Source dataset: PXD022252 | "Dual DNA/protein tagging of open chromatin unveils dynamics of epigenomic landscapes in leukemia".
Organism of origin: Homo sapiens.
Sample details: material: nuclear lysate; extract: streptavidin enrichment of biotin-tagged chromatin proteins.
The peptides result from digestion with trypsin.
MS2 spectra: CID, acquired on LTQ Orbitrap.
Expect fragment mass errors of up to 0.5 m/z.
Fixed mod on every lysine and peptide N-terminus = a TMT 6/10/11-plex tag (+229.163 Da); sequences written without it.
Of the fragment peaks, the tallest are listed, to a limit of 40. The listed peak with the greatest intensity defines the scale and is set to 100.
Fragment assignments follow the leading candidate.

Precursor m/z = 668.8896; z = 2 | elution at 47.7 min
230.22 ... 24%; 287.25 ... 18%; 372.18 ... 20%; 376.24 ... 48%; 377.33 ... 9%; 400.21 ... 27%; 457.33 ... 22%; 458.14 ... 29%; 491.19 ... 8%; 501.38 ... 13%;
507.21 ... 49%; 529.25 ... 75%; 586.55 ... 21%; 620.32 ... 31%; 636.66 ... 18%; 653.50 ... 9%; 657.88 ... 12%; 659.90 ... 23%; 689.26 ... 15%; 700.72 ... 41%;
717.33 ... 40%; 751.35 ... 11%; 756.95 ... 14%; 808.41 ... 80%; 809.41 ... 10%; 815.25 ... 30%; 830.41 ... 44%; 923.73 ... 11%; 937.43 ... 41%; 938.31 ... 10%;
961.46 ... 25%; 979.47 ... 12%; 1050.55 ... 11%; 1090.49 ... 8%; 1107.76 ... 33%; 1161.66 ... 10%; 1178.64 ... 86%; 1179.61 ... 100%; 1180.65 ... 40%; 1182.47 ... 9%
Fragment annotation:
ion	m/z
y1	376.24
y2	507.21
y3	620.32
y4	751.35
y5	808.41
y6	937.43
y7	1050.55
b1	287.25
b2	400.21
b3	529.25
b5	717.33
b6	830.41
b7	961.46
a2	372.18
a3	501.38
parent-H2O²⁺	659.90
y1+i	377.33
y5+i	809.41
y6+i	938.31
Best candidate: GIEGMIMK
ID confidence: 99%
Calculated monoisotopic mass: 1335.7660 Da
Precursor error: -1.0 ppm
Intensity explained: 51%
Backbone bonds with an ion: 7 of 7
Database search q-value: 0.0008
Protein: Phospholipase D1 (PLD1, Q13393)
Location: 221-228
Taxon: Homo sapiens
Precursor neutral mass: 1335.765 Da
Stretches of unproven order: none